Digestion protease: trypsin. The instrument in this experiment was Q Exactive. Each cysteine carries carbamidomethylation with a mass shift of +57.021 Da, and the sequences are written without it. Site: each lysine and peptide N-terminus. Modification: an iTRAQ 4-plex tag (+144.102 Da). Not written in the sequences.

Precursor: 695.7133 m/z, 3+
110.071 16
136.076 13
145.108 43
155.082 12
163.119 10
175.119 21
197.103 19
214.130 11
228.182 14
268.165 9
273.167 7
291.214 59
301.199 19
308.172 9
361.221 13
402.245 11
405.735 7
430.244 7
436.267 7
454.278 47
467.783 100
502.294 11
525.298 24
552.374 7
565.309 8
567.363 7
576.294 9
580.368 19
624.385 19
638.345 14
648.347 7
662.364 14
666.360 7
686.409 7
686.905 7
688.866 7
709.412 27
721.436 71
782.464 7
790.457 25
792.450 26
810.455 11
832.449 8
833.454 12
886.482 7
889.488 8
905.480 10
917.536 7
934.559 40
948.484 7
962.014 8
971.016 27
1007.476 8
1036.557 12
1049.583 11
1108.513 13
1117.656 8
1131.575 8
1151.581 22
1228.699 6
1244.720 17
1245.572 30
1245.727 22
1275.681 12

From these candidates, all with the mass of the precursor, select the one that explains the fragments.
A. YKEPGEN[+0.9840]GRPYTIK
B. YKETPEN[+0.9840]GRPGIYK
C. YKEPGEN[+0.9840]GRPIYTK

B

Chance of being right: 0.99
Identified fragments:
y1 +K: 291.214
y2 +Y: 454.278
y3 +I: 567.363
y4 +G: 624.385
y5 +P: 721.436
y5++: 361.221
y7 +GR: 934.559
y7++: 467.783
y8 +N[+0.9840]: 1049.583
y8++: 525.298
y10 +PE: 1275.681
y10++: 638.345
y11++ +T: 688.866
y13++ +KE: 889.488
b1 +Y: 308.172
b2 +K: 580.368
b3 +E: 709.412
b4 +T: 810.455
b4++: 405.735
b6 +PE: 1036.557
b7 +N[+0.9840]: 1151.581
b7++: 576.294
y2-H2O: 436.267
y7-NH3: 917.536
b4-H2O: 792.450
a2: 552.374
a4: 782.464
int(PG): 155.082
int(GR): 214.130
int(PGI): 268.165
int(KE): 402.245
imm(Y): 136.076
cleaved tag: 145.108